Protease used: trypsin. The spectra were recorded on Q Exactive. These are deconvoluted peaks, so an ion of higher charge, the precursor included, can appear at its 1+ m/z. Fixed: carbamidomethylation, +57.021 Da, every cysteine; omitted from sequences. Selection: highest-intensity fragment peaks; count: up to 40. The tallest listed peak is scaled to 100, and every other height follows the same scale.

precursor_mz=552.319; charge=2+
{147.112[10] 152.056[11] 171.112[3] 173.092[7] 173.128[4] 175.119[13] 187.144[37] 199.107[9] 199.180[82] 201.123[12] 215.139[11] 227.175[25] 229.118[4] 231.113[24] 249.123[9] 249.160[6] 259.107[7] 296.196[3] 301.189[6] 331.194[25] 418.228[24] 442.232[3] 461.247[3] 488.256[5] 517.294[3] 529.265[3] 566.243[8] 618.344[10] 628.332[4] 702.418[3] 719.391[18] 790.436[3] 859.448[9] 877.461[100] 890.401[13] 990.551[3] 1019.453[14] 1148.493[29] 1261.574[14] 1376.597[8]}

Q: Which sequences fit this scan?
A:
* LLSATTVSPSK [confident]

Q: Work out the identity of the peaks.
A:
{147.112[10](y1+) 152.056[11](?) 171.112[3](?) 173.092[7](int AT) 173.128[4](int LS-CO) 175.119[13](?) 187.144[37](?) 199.107[9](?) 199.180[82](a2+) 201.123[12](int LS) 215.139[11](?) 227.175[25](b2+) 229.118[4](?) 231.113[24](?) 249.123[9](?) 249.160[6](?) 259.107[7](?) 296.196[3](b3-H2O+) 301.189[6](?) 331.194[25](y3+) 418.228[24](y4+) 442.232[3](?) 461.247[3](?) 488.256[5](?) 517.294[3](y5+) 529.265[3](?) 566.243[8](?) 618.344[10](y6+) 628.332[4](?) 702.418[3](?) 719.391[18](y7+) 790.436[3](y8+) 859.448[9](y9-H2O+) 877.461[100](y9+) 890.401[13](?) 990.551[3](y10+) 1019.453[14](?) 1148.493[29](?) 1261.574[14](?) 1376.597[8](?)}

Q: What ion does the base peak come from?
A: Assignment for m/z 877.461: y9+, i.e. the last 9 residues (SATTVSPSK), charge 1+.